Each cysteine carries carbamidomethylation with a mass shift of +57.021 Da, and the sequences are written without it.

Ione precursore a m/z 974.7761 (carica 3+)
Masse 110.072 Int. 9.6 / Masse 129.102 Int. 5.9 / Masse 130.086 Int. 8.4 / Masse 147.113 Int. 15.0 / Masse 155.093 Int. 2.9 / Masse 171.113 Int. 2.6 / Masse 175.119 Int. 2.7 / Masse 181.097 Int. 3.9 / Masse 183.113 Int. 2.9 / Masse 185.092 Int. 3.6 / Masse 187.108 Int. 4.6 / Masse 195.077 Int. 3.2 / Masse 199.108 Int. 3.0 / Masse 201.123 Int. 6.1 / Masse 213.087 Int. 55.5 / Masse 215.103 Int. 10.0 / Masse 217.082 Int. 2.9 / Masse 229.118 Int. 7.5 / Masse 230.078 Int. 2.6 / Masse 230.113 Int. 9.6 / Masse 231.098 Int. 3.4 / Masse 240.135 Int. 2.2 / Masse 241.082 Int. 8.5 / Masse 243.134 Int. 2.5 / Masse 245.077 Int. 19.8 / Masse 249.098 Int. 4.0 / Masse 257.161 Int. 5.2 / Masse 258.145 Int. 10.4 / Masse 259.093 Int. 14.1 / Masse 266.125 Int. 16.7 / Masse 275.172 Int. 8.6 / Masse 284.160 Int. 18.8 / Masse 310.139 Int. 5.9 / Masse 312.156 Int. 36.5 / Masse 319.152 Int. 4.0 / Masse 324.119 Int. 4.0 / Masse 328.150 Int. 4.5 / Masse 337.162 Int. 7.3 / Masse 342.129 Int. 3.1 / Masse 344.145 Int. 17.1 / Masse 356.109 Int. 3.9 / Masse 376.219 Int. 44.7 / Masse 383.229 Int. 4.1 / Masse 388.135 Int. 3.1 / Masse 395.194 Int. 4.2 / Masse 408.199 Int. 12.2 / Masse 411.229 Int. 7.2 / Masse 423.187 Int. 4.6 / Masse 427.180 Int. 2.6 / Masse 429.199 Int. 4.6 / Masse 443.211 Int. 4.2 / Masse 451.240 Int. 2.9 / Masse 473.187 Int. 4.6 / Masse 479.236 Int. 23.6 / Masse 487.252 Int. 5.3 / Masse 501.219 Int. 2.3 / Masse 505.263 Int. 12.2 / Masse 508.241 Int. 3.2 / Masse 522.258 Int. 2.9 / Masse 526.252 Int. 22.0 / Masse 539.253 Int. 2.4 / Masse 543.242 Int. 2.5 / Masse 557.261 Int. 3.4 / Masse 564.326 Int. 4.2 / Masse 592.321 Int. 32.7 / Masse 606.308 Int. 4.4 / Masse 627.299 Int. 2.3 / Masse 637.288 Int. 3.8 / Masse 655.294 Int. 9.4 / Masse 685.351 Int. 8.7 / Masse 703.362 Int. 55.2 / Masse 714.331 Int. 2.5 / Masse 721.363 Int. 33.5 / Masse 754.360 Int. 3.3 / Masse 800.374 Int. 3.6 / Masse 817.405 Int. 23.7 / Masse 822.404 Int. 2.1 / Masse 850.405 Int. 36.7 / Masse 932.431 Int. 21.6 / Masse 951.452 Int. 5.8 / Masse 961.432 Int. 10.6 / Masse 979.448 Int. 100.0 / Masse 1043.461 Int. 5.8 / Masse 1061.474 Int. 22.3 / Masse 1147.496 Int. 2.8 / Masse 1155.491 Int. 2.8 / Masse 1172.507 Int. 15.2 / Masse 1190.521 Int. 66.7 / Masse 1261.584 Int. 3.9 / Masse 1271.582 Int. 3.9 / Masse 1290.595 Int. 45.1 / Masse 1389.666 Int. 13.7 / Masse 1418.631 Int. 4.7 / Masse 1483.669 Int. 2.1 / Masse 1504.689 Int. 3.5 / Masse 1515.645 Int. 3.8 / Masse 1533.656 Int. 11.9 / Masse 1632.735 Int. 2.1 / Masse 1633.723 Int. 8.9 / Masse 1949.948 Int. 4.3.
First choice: HQAAALEEEPDVVDEVEEDNPTETQK
Reliability: 99%
Share of listed intensity explained: 91%
Source protein: DDRGK domain-containing protein 1 (LOC126912941, A0A2H1WXH7)
Residues: 67-92
Species: Spodoptera frugiperda
Observed mass: 2921.306 Da
Ions assigned: 110.072 [immonium H]; 129.102 [y1-H2O]; 130.086 [y1-NH3]; 147.113 [y1]; 171.113 [internal PT-CO]; 181.097 [internal PT-H2O]; 185.092 [internal PD-CO]; 187.108 [internal DV-CO]; 199.108 [internal PT]; 201.123 [internal EV-CO]; 213.087 [internal PD]; 215.103 [internal DV]; 217.082 [internal DE-CO]; 229.118 [internal EV]; 230.078 [internal DN]; 230.113 [internal TQ]; 231.098 [internal TE]; 241.082 [internal EE-H2O]; 243.134 [internal LE]; 245.077 [internal DE]; 249.098 [b2-NH3]; 257.161 [y2-H2O]; 258.145 [y2-NH3]; 259.093 [internal EE]; 266.125 [b2]; 275.172 [y2]; 310.139 [internal PTE-H2O]; 312.156 [internal PDV]; 319.152 [b3-H2O]; 324.119 [internal EPD-H2O]; 328.150 [internal PTE]; 337.162 [b3]; 342.129 [internal EPD]; 344.145 [internal VDE]; 376.219 [y3]; 388.135 [internal EEE]; 408.199 [b4]; 429.199 [internal DVVD]; 443.211 [internal ALEE]; 451.240 [a5]; 473.187 [internal DEVE]; 479.236 [b5]; 487.252 [y4-H2O]; 501.219 [internal LEEE]; 505.263 [y4]; 526.252 [internal PDVVD]; 564.326 [a6]; 592.321 [b6]; 606.308 [y5]; 637.288 [b12-NH3++]; 655.294 [internal PDVVDE]; 685.351 [y6-H2O]; 703.362 [y6]; 721.363 [b7]; 800.374 [y7-NH3]; 817.405 [y7]; 850.405 [b8]; 932.431 [y8]; 951.452 [a9]; 961.432 [b9-H2O]; 979.448 [b9]; 1043.461 [y9-H2O]; 1061.474 [y9]; 1172.507 [y10-H2O]; 1190.521 [y10]; 1271.582 [y11-H2O]; 1290.595 [b12]; 1389.666 [b13]; 1418.631 [y12]; 1504.689 [b14]; 1515.645 [y13-H2O]; 1533.656 [y13]; 1632.735 [y14]; 1633.723 [b15]

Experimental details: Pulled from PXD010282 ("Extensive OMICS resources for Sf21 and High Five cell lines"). The study's record names Spodoptera frugiperda and Trichoplusia ni. Sample details: strain: Sf21; material: cells; extract: tryptic peptides, high pH reversed-phase prefractionated; method: MaxQuant Andromeda peak list, HCD FTMS. Protease: trypsin. Note that fragments of known charge are reported as if singly charged.